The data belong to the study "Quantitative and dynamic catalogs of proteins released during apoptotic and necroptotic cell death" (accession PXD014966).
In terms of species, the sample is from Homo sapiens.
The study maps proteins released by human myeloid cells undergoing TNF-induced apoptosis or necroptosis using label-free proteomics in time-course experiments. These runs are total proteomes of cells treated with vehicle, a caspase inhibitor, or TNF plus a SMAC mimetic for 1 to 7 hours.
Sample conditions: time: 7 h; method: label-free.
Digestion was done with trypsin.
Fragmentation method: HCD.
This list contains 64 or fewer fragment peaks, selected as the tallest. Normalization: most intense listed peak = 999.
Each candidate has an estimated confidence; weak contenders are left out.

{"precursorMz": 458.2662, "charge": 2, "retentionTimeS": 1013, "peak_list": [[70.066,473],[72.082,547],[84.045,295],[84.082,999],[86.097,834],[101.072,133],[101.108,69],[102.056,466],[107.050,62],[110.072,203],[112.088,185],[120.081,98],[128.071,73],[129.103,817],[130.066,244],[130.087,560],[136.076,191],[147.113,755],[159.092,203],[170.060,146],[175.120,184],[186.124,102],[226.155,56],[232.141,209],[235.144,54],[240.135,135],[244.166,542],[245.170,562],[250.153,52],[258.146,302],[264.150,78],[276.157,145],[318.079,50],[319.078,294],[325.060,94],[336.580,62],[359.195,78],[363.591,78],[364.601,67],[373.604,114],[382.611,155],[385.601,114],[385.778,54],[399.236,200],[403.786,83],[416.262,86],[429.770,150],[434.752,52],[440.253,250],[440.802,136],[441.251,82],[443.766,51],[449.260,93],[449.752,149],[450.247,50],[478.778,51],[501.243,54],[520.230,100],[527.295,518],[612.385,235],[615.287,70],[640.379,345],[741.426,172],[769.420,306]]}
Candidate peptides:
* RLEQLEK | 85%
Modifications: none; Chemical formula: C39H70N12O13; Calculated mass: 914.5185 Da; Error: -0.7 ppm; Intensity explained: 54%; Backbone bonds with an ion: 4 of 6; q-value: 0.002; From protein: Girdin (CCDC88A, Q3V6T2); Position in protein: 809-815; Protein's organism: Homo sapiens; Residues whose order the peaks leave open: R1-E3
Fragment ions: imm(K-NH3) 84.082, imm(L/I) 86.097, y1-H2O 129.103, y1 147.113, y1-NH3 130.087, b4 527.295, imm(E) 102.056, b5 640.379, b6 769.420, y2-H2O 258.146, imm(E-H2O) 84.045, a5 612.385, b3 399.236, imm(R-NH3) 112.088, a6 741.426, precursor-NH3++ 449.752, y2 276.157, imm(Q) 101.072, precursor-H2O++ 449.260, b4++ 264.150, imm(K) 101.108